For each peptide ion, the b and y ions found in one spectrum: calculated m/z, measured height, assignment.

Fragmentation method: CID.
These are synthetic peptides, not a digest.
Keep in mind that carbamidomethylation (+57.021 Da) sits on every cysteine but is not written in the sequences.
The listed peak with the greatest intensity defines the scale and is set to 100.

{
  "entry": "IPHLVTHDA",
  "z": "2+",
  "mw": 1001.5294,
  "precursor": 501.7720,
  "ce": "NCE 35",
  "peak_list": [[205.08, 1, "y2+"], [211.14, 1, "b2+"], [271.63, 1, "y5++"], [342.14, 1, "y3+"], [348.20, 2, "b3+"], [396.70, 100, "y7++"], [399.73, 4, "b7++"], [443.19, 3, "y4+"], [445.23, 18, "y8++"], [457.25, 8, "b8++"], [461.29, 2, "b4+"], [542.26, 12, "y5+"], [560.36, 2, "b5+"], [655.34, 6, "y6+"], [792.40, 4, "y7+"]]
}

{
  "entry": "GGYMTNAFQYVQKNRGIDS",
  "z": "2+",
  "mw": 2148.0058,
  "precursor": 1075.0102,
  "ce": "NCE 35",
  "peak_list": [[547.28, 2, "y5+"], [661.33, 7, "y6+"], [695.28, 3, "b7+"], [763.39, 1, "y13++"], [789.42, 6, "y7+"], [820.41, 3, "y14++"], [842.35, 2, "b8+"], [870.94, 7, "y15++"], [879.92, 7, "b15++"], [908.43, 2, "b16++"], [917.48, 10, "y8+"], [936.46, 4, "y16++"], [964.98, 8, "b17++"], [970.41, 5, "b9+"], [1016.55, 8, "y9+"], [1017.99, 5, "y17++"], [1022.49, 100, "b18++"], [1133.47, 2, "b10+"], [1179.61, 8, "y10+"], [1232.54, 3, "b11+"], [1307.67, 7, "y11+"], [1360.60, 2, "b12+"], [1454.74, 7, "y12+"], [1525.78, 3, "y13+"], [1639.82, 2, "y14+"], [1740.87, 1, "y15+"]]
}

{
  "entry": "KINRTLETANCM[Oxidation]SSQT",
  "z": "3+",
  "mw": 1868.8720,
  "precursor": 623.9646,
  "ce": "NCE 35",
  "peak_list": [[248.12, 2, "y2+"], [363.73, 2, "b6++"], [422.19, 2, "y4+"], [428.26, 8, "b7++"], [478.78, 5, "b8++"], [514.30, 9, "b9++"], [569.22, 3, "y5+"], [571.32, 15, "b10++"], [651.34, 7, "b11++"], [724.85, 22, "b12++"], [729.25, 2, "y6+"], [757.83, 2, "y13++"], [768.37, 29, "b13++"], [811.88, 55, "b14++"], [843.30, 2, "y7+"], [855.50, 1, "b7+"], [871.40, 3, "y15++"], [875.91, 100, "b15++"], [1015.38, 1, "y9+"]]
}

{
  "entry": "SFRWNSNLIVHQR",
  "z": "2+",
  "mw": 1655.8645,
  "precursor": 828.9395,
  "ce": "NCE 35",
  "peak_list": [[303.18, 12, "y2+"], [383.24, 5, "y6++"], [389.69, 5, "b6++"], [391.21, 22, "b3+"], [440.24, 45, "y3+"], [483.78, 8, "y8++"], [503.25, 2, "b8++"], [539.30, 52, "y4+"], [540.80, 12, "y9++"], [559.79, 8, "b9++"], [577.29, 10, "b4+"], [609.32, 8, "b10++"], [633.84, 10, "y10++"], [652.39, 38, "y5+"], [677.85, 22, "b11++"], [691.33, 15, "b5+"], [711.89, 22, "y11++"], [741.88, 32, "b12++"], [765.47, 58, "y6+"], [778.36, 18, "b6+"], [785.42, 38, "y12++"], [879.52, 25, "y7+"], [892.41, 18, "b7+"], [966.55, 45, "y8+"], [1005.49, 20, "b8+"], [1080.59, 48, "y9+"], [1118.57, 58, "b9+"], [1217.64, 100, "b10+"], [1266.67, 73, "y10+"], [1354.70, 27, "b11+"], [1482.76, 52, "b12+"]]
}

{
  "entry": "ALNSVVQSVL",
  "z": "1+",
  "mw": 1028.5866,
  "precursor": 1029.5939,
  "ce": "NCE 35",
  "peak_list": [[485.27, 5, "b5+"], [545.33, 4, "y5+"], [584.34, 9, "b6+"], [712.40, 10, "b7+"], [799.43, 16, "b8+"], [845.47, 4, "y8+"], [898.50, 100, "b9+"]]
}

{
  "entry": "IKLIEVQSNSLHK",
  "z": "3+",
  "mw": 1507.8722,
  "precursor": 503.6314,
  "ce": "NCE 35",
  "peak_list": [[199.13, 5, "y3++"], [242.19, 13, "b2+"], [284.17, 4, "y2+"], [299.67, 1, "y5++"], [343.19, 4, "y6++"], [348.74, 2, "b6++"], [355.27, 6, "b3+"], [397.26, 2, "y3+"], [407.21, 4, "y7++"], [412.77, 5, "b7++"], [456.28, 11, "b8++"], [468.35, 6, "b4+"], [484.29, 49, "y4+"], [513.30, 5, "b9++"], [521.27, 11, "y9++"], [556.82, 2, "b10++"], [577.81, 16, "y10++"], [597.40, 9, "b5+"], [598.33, 10, "y5+"], [613.36, 2, "b11++"], [634.35, 100, "y11++"], [681.89, 9, "b12++"], [685.36, 21, "y6+"], [696.47, 7, "b6+"], [698.40, 34, "y12++"], [813.42, 7, "y7+"], [824.52, 2, "b7+"], [912.49, 4, "y8+"], [1041.53, 4, "y9+"]]
}

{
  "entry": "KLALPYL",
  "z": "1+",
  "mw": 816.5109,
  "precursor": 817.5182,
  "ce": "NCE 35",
  "peak_list": [[242.19, 1, "b2+"], [295.17, 10, "y2+"], [392.22, 39, "y3+"], [426.31, 100, "b4+"], [505.30, 17, "y4+"], [523.36, 5, "b5+"], [576.34, 2, "y5+"], [686.42, 24, "b6+"], [689.42, 4, "y6+"]]
}

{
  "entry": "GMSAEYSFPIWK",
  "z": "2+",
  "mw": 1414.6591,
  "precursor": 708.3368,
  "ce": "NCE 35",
  "peak_list": [[276.10, 3, "b3+"], [333.19, 13, "y2+"], [347.14, 3, "b4+"], [446.28, 3, "y3+"], [476.18, 14, "b5+"], [535.27, 2, "y8++"], [543.33, 100, "y4+"], [570.79, 2, "y9++"], [614.31, 22, "y10++"], [639.24, 22, "b6+"], [690.40, 70, "y5+"], [726.28, 16, "b7+"], [777.43, 68, "y6+"], [873.34, 39, "b8+"], [940.49, 98, "y7+"], [970.40, 2, "b9+"], [1069.54, 37, "y8+"], [1083.48, 14, "b10+"], [1140.57, 12, "y9+"], [1227.60, 14, "y10+"], [1269.56, 19, "b11+"]]
}

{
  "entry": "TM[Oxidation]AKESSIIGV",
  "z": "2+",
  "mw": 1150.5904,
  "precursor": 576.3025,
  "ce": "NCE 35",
  "peak_list": [[175.11, 5, "y2+"], [249.09, 5, "b2+"], [288.19, 22, "y3+"], [289.14, 2, "b5++"], [320.13, 3, "b3+"], [401.28, 4, "y4+"], [432.71, 33, "b8++"], [448.22, 4, "b4+"], [452.26, 5, "y9++"], [488.31, 7, "y5+"], [489.25, 100, "b9++"], [517.76, 45, "b10++"], [664.30, 6, "b6+"], [704.38, 1, "y7+"], [751.33, 5, "b7+"], [832.48, 3, "y8+"], [864.41, 84, "b8+"], [903.51, 14, "y9+"], [977.50, 29, "b9+"], [1034.52, 3, "b10+"]]
}

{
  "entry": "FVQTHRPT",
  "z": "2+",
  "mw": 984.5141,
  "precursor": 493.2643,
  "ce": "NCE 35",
  "peak_list": [[217.12, 25, "y2+"], [247.14, 12, "b2+"], [255.64, 2, "y4++"], [306.17, 2, "y5++"], [307.16, 2, "b5++"], [370.20, 20, "y6++"], [373.22, 18, "y3+"], [375.20, 14, "b3+"], [385.21, 10, "b6++"], [419.73, 48, "y7++"], [433.74, 98, "b7++"], [476.25, 100, "b4+"], [510.28, 29, "y4+"], [611.33, 48, "y5+"], [613.31, 13, "b5+"], [739.38, 40, "y6+"], [769.41, 28, "b6+"], [838.45, 13, "y7+"], [866.46, 7, "b7+"]]
}

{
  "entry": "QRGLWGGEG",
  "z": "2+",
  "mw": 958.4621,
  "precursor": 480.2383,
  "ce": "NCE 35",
  "peak_list": [[205.08, 12, "y2+"], [262.10, 5, "y3+"], [285.17, 6, "b2+"], [319.12, 20, "y4+"], [342.19, 1, "b3+"], [349.69, 2, "b6++"], [378.20, 6, "b7++"], [416.21, 1, "y8++"], [442.72, 100, "b8++"], [455.27, 27, "b4+"], [505.20, 22, "y5+"], [618.29, 2, "y6+"], [641.35, 39, "b5+"], [675.31, 6, "y7+"], [698.37, 16, "b6+"], [755.39, 17, "b7+"]]
}

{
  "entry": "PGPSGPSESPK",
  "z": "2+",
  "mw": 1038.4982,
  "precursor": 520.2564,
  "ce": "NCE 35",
  "peak_list": [[155.08, 2, "b2+"], [244.17, 5, "y2+"], [331.20, 12, "y3+"], [339.17, 3, "b4+"], [396.19, 4, "b5+"], [443.22, 100, "y9++"], [471.73, 14, "y10++"], [493.24, 1, "b6+"], [644.33, 14, "y6+"], [701.35, 20, "y7+"], [709.32, 8, "b8+"], [788.38, 11, "y8+"], [796.35, 5, "b9+"], [885.43, 19, "y9+"], [942.45, 18, "y10+"]]
}

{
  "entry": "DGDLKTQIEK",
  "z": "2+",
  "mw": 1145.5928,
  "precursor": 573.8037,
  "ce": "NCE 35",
  "peak_list": [[173.06, 2, "b2+"], [276.16, 8, "y2+"], [288.08, 30, "b3+"], [373.72, 5, "y6++"], [389.24, 6, "y3+"], [401.17, 6, "b4+"], [430.27, 71, "y7++"], [487.78, 13, "y8++"], [500.75, 3, "b9++"], [516.29, 100, "y9++"], [517.30, 51, "y4+"], [529.26, 3, "b5+"], [618.35, 64, "y5+"], [630.31, 5, "b6+"], [746.44, 41, "y6+"], [758.37, 9, "b7+"], [859.52, 16, "y7+"], [871.45, 14, "b8+"], [974.55, 1, "y8+"], [1000.49, 16, "b9+"]]
}

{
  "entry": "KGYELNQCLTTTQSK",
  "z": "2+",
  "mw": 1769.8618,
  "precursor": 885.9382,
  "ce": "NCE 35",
  "peak_list": [[349.19, 5, "b3+"], [362.20, 10, "y3+"], [463.25, 36, "y4+"], [469.73, 1, "y8++"], [478.23, 14, "b4+"], [497.23, 4, "b8++"], [533.76, 3, "y9++"], [553.77, 1, "b9++"], [564.30, 47, "y5+"], [590.78, 3, "y10++"], [591.31, 29, "b5+"], [604.29, 7, "b10++"], [647.33, 11, "y11++"], [665.35, 67, "y6+"], [705.36, 19, "b6+"], [711.85, 1, "y12++"], [778.43, 34, "y7+"], [793.38, 5, "y13++"], [812.89, 18, "b14++"], [821.89, 15, "y14++"], [833.42, 23, "b7+"], [938.46, 69, "y8+"], [993.45, 19, "b8+"], [1066.52, 45, "y9+"], [1106.53, 58, "b9+"], [1180.56, 100, "y10+"], [1207.58, 51, "b10+"], [1293.65, 59, "y11+"], [1308.63, 34, "b11+"], [1409.67, 33, "b12+"], [1422.69, 18, "y12+"], [1537.73, 33, "b13+"], [1585.75, 7, "y13+"], [1624.76, 12, "b14+"], [1642.77, 34, "y14+"]]
}